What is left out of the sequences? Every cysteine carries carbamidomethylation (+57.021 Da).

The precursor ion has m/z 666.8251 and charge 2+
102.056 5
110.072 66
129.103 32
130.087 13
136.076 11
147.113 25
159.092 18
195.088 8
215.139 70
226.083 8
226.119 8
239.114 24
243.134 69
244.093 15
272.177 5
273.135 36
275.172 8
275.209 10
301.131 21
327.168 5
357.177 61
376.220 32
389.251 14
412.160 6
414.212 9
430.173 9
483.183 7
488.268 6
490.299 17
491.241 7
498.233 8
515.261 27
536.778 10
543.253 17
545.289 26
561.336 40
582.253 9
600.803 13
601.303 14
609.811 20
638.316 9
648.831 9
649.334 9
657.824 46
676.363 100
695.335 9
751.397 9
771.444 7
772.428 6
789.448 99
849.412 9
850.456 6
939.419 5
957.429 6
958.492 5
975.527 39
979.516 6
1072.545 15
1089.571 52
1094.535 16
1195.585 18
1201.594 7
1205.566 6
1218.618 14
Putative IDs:
1. HTDEVLFDTGAK (confidence 99%)
Modifications: none
Elemental formula: C58H89N15O21
Calculated mass: 1331.6357 Da
Mass error: -0.1 ppm
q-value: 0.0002
Measured neutral mass: 1331.636 Da
What each peak is: imm E 102.056, imm H 110.072, y1-H2O 129.103, y1-NH3 130.087, y1 147.113, b2 239.114, y3 275.172, y4 376.220, b4 483.183, y5 491.241, b5 582.253, y6 638.316, parent-H2O^2+ 657.824, b6 695.335, y7 751.397, b8-H2O 939.419, b8 957.429, y9 979.516, y10 1094.535, y11 1195.585
Another precursor seems to contribute: IENWIDATNKK/2 at m/z 666.35, with b2 243.134, y2 275.209, b3 357.177, y3 389.251, y4 490.299, b4 543.253, y5 561.336, y6 676.363, y7 789.448, y8 975.527, y9 1089.571, y10 1218.618

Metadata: The sample was prepared from Segatella baroniae B14. Sample conditions: strain: B14; material: cells; medium: M2-B. The enzyme used for digestion was trypsin. Measured on Q Exactive HF (HCD).